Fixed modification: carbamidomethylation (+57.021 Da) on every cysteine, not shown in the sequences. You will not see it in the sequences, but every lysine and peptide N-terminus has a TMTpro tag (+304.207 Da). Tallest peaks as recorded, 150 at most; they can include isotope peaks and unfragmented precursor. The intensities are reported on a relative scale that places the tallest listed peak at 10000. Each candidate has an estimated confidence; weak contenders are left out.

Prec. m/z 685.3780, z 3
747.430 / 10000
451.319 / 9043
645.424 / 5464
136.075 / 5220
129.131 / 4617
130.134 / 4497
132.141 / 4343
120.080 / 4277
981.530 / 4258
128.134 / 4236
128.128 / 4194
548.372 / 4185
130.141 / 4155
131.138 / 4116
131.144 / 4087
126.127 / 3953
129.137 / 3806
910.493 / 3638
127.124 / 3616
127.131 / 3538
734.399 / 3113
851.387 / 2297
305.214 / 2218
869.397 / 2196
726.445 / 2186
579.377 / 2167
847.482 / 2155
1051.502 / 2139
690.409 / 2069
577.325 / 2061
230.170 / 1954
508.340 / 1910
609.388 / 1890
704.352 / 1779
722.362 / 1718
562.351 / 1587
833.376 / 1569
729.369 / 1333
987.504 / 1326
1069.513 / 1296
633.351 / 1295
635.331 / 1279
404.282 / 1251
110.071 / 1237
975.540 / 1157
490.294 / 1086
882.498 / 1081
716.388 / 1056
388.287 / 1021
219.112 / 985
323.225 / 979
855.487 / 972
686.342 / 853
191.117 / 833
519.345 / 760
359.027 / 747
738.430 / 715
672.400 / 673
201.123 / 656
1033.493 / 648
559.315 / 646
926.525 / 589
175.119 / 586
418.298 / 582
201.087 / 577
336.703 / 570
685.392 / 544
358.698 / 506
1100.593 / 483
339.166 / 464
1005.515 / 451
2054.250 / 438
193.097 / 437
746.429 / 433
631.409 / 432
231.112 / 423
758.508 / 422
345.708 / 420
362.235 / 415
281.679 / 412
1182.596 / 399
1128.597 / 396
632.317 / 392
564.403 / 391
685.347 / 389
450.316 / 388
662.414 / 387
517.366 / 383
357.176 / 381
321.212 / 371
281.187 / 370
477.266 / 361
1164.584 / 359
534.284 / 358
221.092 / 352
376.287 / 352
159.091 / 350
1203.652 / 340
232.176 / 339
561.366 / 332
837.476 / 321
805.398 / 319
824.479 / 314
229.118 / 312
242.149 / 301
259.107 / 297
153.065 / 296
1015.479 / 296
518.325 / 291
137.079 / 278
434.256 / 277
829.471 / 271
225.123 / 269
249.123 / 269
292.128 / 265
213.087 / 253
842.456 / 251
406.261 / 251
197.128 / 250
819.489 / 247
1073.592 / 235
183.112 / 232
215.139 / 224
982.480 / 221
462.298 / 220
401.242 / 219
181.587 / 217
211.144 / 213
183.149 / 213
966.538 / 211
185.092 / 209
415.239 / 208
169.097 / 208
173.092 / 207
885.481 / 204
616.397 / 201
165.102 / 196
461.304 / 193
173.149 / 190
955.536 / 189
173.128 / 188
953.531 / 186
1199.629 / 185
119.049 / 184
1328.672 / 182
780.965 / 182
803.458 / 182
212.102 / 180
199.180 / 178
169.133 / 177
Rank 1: GQSLGYAFAEFQK
Confidence: 99%
Modifications: only the fixed ones | Chemical formula: C83[13C]14H146N18[15N]4O26 | Calculated monoisotopic mass: 2053.1130 Da | Share of listed intensity explained: 61% | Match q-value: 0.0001 | Observed mass: 2053.112 Da
Explained peaks: 451.319 y1; 579.377 y2; 726.445 y3; 855.487 y4; 926.525 y5; 1073.592 y6; 362.235 b1; 490.294 b2; 577.325 b3; 690.409 b4; 747.430 b5; 910.493 b6; 981.530 b7; 1128.597 b8; 1199.629 b9; 1328.672 b10; 561.366 y2-H2O; 562.351 y2-NH3; 281.679 y2-NH3²⁺; 837.476 y4-H2O; 559.315 b3-H2O; 672.400 b4-H2O; 462.298 a2; 662.414 a4; 882.498 a6; 953.531 a7; 173.092 int(AE-CO); 173.128 int(SL-CO); 183.112 int(SL-H2O); 191.117 int(AF-CO); 193.097 int(GY-CO); 201.087 int(AE); 201.123 int(SL); 219.112 int(AF); 221.092 int(GY); 292.128 int(GYA); 120.080 Imm-F; 136.075 Imm-Y; 305.214 cleaved tag; 126.127 reporter ion; 127.124 reporter ion; 127.131 reporter ion; 128.128 reporter ion; 128.134 reporter ion; 129.131 reporter ion; 129.137 reporter ion; 130.134 reporter ion; 130.141 reporter ion; 131.138 reporter ion; 131.144 reporter ion; 132.141 reporter ion; 137.079 Imm-Y M+1

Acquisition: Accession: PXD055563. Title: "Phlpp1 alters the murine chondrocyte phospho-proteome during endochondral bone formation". Organism of origin: Mus musculus. Conditions of this sample: material: chondrocytes; extract: total protein (unenriched); fraction: 12. Digestion was done with trypsin. Spectra from Orbitrap Fusion Lumos.